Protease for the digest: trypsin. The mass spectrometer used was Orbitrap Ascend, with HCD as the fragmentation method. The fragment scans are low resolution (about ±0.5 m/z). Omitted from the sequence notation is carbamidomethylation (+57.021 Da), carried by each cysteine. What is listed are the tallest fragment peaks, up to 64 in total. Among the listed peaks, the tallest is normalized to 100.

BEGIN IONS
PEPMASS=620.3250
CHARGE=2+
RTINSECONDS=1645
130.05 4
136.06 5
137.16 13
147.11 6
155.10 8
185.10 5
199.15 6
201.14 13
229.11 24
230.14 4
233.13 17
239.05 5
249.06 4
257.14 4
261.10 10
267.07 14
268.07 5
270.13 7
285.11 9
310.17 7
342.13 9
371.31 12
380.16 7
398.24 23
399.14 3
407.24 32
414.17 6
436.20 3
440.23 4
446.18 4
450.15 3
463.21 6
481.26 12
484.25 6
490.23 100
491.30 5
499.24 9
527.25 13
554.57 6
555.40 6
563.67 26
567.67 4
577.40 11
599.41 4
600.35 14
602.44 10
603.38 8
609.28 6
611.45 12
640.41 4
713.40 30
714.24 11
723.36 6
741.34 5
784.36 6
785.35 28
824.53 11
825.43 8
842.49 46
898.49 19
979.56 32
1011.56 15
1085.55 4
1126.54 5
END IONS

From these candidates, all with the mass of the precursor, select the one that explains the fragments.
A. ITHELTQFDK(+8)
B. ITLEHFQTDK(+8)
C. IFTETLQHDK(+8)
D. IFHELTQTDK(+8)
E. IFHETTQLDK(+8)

Selected: D, IFHELTQTDK(+8).

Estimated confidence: 99%
Peak assignments:
| m/z | ion |
|---|---|
| 155.10 | y1 |
| 270.13 | y2 |
| 371.31 | y3 |
| 499.24 | y4 |
| 600.35 | y5 |
| 713.40 | y6 |
| 842.49 | y7 |
| 979.56 | y8 |
| 490.23 | y8²⁺ |
| 1126.54 | y9 |
| 261.10 | b2 |
| 398.24 | b3 |
| 527.25 | b4 |
| 640.41 | b5 |
| 741.34 | b6 |
| 1085.55 | b9 |
| 137.16 | y1-H2O |
| 824.53 | y7-H2O |
| 380.16 | b3-H2O |
| 723.36 | b6-H2O |
| 233.13 | a2 |
| 481.26 | y4-H2O or y8-H2O²⁺ |
| 611.45 | parent-H2O²⁺ |
| 399.14 | b3+i |
| 714.24 | y6+i |